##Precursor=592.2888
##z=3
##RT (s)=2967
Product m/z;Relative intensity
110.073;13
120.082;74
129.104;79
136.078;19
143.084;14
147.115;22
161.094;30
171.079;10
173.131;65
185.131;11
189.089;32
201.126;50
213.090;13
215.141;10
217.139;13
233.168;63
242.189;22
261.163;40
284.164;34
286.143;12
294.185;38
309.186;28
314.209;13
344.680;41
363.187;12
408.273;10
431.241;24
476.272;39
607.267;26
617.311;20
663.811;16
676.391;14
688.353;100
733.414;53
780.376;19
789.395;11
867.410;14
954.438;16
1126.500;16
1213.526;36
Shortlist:
1. TSLFLSGDSSYADHFK 99%
Mods: none | Calculated monoisotopic mass: 1773.8210 Da | Precursor mass error: +13.3 ppm | Bonds covered: 11 of 15 | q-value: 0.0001 | Protein match: MBL fold metallo-hydrolase (RAK27_10175, A0AAW9JTX6) | Position in protein: 195-210 | Precursor neutral mass: 1773.845 Da
Peak identities: 147.115 y1 +K, 294.185 y2 +F, 431.241 y3 +H, 617.311 y5 +AD, 780.376 y6 +Y, 867.410 y7 +S, 954.438 y8 +S, 1126.500 y10 +GD, 1213.526 y11 +S, 607.267 y11^2+, 663.811 y12^2+ +L, 189.089 b2 +TS, 129.104 y1-18, 171.079 b2-18, 284.164 b3-18, 161.094 a2, 173.131 int(SL-28), 201.126 int(SL), 233.168 int(LF-28), 261.163 int(LF), 110.073 immonium H, 120.082 immonium F, 136.078 immonium Y

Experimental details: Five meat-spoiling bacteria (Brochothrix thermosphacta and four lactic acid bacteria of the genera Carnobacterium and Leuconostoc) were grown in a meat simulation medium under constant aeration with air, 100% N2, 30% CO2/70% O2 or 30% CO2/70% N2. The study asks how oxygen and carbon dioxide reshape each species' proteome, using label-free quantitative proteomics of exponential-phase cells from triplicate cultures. Conditions of this sample: material: bacterial cells; medium: meat simulation medium; time: exponential growth phase. The sample was digested using trypsin. The peptide ions were fragmented by HCD; the mass spectrometer was Q Exactive HF-X.